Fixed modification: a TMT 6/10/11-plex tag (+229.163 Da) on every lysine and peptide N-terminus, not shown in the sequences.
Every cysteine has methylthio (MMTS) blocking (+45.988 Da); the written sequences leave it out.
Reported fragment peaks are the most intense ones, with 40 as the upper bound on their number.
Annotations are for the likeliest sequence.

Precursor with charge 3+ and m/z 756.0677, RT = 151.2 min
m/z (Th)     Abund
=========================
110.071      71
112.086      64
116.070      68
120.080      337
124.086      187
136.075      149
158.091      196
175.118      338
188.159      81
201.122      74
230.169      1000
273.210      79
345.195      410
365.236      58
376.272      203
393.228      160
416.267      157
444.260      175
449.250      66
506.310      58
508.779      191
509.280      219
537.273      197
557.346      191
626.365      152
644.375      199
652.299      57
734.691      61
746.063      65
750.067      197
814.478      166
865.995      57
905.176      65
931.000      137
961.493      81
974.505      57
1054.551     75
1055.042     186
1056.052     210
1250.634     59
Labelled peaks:
* 175.118 = y1 +R
* 508.779 = y9++
* 961.493 = y18++
* 345.195 = b1 +D
* 444.260 = b2 +V
* 557.346 = b3 +L
* 644.375 = b4 +S
* 814.478 = b6 +VA
* 1250.634 = b10
* 931.000 = b15++
* 974.505 = b16++ +S
* 158.091 = y1-NH3
* 626.365 = b4-H2O
* 416.267 = a2
* 750.067 = p-H2O+++
* 201.122 = internal-LS
* 112.086 = R-NH3 immonium
* 120.080 = F immonium
* 230.169 = tag ion
* 509.280 = y9++ isotope
Shortlist:
- DVLSVAFSSDNRQIVSGSR - 99%
Elemental formula: C93[13C]4H161N28[15N]O33 | Mass error: -4.6 ppm | Explained intensity: 67% | Bond coverage: 9 of 18 | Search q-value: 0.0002 | Protein match: Small ribosomal subunit protein RACK1 (Rack1, P68040) | Neutral mass: 2265.181 Da | Residues the ladder does not order: V5-A6, F7-D10, N11-V15, G17-S18

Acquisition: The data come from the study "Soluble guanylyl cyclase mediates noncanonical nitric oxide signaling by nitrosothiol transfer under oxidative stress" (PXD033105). Organisms in this study: Mus musculus and Rattus norvegicus. The sample was digested using trypsin. The experiment used Q Exactive HF as its mass spectrometer.